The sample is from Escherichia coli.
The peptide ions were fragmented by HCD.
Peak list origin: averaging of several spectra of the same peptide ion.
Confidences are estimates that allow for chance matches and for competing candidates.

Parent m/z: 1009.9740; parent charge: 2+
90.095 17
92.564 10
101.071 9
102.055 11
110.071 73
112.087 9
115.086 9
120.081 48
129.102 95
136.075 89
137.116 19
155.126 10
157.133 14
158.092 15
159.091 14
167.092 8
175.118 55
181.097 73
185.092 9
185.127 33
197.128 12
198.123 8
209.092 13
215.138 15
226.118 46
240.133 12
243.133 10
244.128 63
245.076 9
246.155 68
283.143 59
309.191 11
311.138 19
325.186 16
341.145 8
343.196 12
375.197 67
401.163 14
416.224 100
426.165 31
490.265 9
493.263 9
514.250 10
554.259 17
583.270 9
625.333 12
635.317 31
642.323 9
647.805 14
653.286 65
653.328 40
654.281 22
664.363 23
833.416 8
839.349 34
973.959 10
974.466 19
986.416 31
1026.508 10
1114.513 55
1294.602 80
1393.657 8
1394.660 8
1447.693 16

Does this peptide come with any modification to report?
Yes, report a heavy SILAC label on K4 and oxidation on M7.

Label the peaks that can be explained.
102.055 (E immonium), 112.087 (R-NH3 immonium), 120.081 (F immonium), 136.075 (Y immonium), 158.092 (y1-NH3), 175.118 (y1), 246.155 (y2), 283.143 (a2), 311.138 (b2), 375.197 (y3), 426.165 (b3), 653.286 (y5), 654.281 (y5 isotope), 839.349 (y7), 986.416 (y8), 1114.513 (y9), 1294.602 (y11-CH4SO), 1393.657 (y12-CH4SO), 1394.660 (y12-CH4SO isotope)

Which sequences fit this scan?
YFDK[Label:13C(6)15N(2)]VPM[Oxidation]KFADYDEAR
Conf.: 95%
Other contenders: none close

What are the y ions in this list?
y1, y2, y3, y5, y7, y8 and y9.